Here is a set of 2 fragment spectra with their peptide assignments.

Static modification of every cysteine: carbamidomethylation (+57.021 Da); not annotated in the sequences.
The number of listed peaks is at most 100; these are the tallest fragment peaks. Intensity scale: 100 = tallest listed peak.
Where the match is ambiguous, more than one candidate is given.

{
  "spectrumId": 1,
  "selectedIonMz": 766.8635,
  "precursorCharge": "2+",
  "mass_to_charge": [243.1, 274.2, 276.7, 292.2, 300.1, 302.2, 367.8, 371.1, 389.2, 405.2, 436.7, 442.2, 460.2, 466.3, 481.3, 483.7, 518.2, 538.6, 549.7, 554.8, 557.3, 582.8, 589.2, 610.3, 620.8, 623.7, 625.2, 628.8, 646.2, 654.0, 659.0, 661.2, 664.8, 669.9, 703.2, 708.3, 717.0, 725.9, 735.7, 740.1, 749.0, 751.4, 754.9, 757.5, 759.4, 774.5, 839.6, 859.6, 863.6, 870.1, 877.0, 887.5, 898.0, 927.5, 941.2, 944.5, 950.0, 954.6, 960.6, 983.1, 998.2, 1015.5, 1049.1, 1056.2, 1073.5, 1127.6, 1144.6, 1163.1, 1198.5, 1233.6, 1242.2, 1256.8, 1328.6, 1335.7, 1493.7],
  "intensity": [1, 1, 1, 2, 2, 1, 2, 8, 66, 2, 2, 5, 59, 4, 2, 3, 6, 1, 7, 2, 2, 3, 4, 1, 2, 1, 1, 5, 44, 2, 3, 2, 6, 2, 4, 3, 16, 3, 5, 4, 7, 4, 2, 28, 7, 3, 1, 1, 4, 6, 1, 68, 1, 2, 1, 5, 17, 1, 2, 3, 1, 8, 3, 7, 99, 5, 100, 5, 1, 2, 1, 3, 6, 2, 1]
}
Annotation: b10 at 1144.6, b9 at 1073.5, y9 or b7 at 887.5, y4 at 389.2, y5 at 460.2, y7 at 646.2, y10 at 1015.5, y4-18 at 371.1, y8 at 759.4, b4 at 518.2, b12 at 1328.6, b8 at 944.5, y5-18 at 442.2, b10-17 at 1127.6, y6 at 589.2, b6 at 774.5, y3 at 292.2, b2 at 243.1
Candidates, best first:
- LEFQQQLGEAPSDA 99%

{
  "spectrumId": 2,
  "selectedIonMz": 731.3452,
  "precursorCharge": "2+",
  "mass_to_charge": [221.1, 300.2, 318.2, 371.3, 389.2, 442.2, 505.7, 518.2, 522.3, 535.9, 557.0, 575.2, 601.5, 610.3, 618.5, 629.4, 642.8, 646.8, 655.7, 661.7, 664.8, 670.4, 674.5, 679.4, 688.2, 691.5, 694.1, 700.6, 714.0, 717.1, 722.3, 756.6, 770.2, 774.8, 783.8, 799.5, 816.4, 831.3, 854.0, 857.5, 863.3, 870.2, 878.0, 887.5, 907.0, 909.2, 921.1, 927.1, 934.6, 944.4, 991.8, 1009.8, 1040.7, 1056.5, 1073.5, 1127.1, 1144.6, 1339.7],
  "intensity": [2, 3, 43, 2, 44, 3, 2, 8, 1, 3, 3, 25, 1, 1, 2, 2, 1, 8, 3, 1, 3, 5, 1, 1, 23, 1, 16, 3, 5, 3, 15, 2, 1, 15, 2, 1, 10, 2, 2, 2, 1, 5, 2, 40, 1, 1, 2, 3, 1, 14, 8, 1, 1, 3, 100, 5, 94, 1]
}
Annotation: b9 at 1073.5, b10 at 1144.6, y4 at 389.2, y3 at 318.2, b7 at 887.5, y6 at 575.2, y7 at 688.2, parent-18^2 at 722.3, y9 or b8 at 944.4, y8 at 816.4, y7-18 at 670.4, b9-17 at 1056.5, y3-18 at 300.2, y4-18 at 371.3, y2 at 221.1
Candidates, best first:
- LEFQQQLGEAPSD 99%

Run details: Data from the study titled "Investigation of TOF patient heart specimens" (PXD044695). Origin (species): Homo sapiens. Recorded for this sample: material: heart right ventricle; clinical group: tetralogy of Fallot; extract: anti-CAMK2D immunoaffinity enrichment, 8-14 kDa gel band. The protease used was trypsin. Spectrometer: LTQ Orbitrap Velos. Fragment tolerance: 0.5 m/z.